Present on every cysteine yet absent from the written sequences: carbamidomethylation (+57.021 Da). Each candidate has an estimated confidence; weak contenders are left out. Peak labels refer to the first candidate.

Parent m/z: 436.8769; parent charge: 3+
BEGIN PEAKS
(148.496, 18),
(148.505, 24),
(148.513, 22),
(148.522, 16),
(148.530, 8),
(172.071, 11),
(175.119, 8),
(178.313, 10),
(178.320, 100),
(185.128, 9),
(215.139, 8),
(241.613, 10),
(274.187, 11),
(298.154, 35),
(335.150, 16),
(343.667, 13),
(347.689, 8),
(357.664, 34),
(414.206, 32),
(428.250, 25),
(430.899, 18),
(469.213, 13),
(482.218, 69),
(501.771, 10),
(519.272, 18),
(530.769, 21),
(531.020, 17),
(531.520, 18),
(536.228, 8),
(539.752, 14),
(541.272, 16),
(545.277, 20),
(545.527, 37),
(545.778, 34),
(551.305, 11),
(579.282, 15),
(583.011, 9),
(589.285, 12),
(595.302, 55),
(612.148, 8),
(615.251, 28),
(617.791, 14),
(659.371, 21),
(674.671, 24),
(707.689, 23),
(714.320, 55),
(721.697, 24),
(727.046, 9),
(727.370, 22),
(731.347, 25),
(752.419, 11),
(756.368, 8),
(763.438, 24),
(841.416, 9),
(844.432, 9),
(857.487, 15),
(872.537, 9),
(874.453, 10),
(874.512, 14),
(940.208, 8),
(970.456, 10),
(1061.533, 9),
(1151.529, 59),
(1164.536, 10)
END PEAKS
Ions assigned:
y1 175.119
y3++ 241.613
y4++ 298.154
y2 335.150
y5++ 347.689
b6++ 357.664
b7++ 414.206
c4 469.213
y3 482.218
z4 579.282
y4 595.302
b5 615.251
b6 714.320
c6 731.347
z6 841.416
c7 844.432
z7 970.456
c9 1151.529
z9 1164.536
Best hit: QHGEYVLFCR [99%]
Elemental formula: C58H85N17O16S | Error: +0.6 ppm | Matched intensity: 39% | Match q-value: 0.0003 | Neutral mass: 1307.609 Da

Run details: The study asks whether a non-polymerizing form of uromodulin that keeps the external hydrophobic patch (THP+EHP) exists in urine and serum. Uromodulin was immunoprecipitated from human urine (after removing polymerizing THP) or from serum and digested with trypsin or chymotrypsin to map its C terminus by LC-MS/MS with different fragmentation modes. Sample details: organism: Homo sapiens; method: Orbitrap Fusion Lumos, trypsin digest, EThcD. Digestion enzyme: trypsin. The fragmentation method was EThcD.